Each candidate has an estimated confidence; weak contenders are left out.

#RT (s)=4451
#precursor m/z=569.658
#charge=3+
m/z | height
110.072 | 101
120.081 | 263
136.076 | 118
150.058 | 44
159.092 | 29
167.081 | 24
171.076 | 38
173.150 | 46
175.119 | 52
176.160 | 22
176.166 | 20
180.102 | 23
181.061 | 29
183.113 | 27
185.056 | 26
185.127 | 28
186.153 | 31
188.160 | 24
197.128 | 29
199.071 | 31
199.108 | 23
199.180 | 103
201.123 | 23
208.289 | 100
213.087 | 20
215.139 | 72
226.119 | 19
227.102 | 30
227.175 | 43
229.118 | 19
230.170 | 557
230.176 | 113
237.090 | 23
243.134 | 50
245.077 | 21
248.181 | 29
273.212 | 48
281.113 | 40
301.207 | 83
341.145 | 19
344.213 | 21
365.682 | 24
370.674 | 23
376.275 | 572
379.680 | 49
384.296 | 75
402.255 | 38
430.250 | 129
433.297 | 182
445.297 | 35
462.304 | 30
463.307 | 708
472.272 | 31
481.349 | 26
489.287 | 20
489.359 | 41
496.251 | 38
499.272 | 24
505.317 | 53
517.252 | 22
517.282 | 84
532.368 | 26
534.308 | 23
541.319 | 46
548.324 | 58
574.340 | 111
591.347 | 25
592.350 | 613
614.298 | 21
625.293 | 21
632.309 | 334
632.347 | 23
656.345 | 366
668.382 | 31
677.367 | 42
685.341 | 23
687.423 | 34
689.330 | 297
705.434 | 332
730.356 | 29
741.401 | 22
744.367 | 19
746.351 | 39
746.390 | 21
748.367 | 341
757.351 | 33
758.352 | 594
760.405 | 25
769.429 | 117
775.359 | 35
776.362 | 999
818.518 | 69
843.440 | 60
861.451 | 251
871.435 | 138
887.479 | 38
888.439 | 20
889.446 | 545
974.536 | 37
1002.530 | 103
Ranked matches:
1. (tmt)-AESDGSLLLESK(tmt) - secure, 99%
Modifications: a TMT 6/10/11-plex tag on the N-terminus and a TMT 6/10/11-plex tag on K12; Molecular formula: C68[13C]8H129N15[15N]2O26; Calculated mass: 1705.9504 Da; Intensity explained: 70%; Residues the ladder does not order: none
Assigned peaks:
m/z 376.275: y1
m/z 463.307: y2
m/z 592.350: y3
m/z 705.434: y4
m/z 818.518: y5
m/z 301.207: b1
m/z 430.250: b2
m/z 517.282: b3
m/z 632.309: b4
m/z 689.330: b5
m/z 776.362: b6
m/z 889.446: b7
m/z 1002.530: b8
m/z 445.297: y2-H2O
m/z 574.340: y3-H2O
m/z 687.423: y4-H2O
m/z 344.213: y4-H2O^2
m/z 499.272: b3-H2O
m/z 614.298: b4-H2O
m/z 758.352: b6-H2O
m/z 871.435: b7-H2O
m/z 273.212: a1
m/z 402.255: a2
m/z 489.287: a3
m/z 748.367: a6
m/z 861.451: a7
m/z 974.536: a8
m/z 183.113: internal-SL-H2O
m/z 199.180: internal-LL-CO
m/z 201.123: internal-SL
m/z 215.139: internal-LE-CO
m/z 227.175: internal-LL
m/z 243.134: internal-LE
m/z 230.170: tag ion

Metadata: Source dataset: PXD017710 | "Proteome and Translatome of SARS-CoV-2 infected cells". Organism(s): Homo sapiens. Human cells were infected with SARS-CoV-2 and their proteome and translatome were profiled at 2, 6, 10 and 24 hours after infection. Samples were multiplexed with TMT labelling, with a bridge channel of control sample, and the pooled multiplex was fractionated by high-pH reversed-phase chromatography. The proteins underwent trypsin digestion. Precursors were fragmented using HCD; instrument: Q Exactive HF.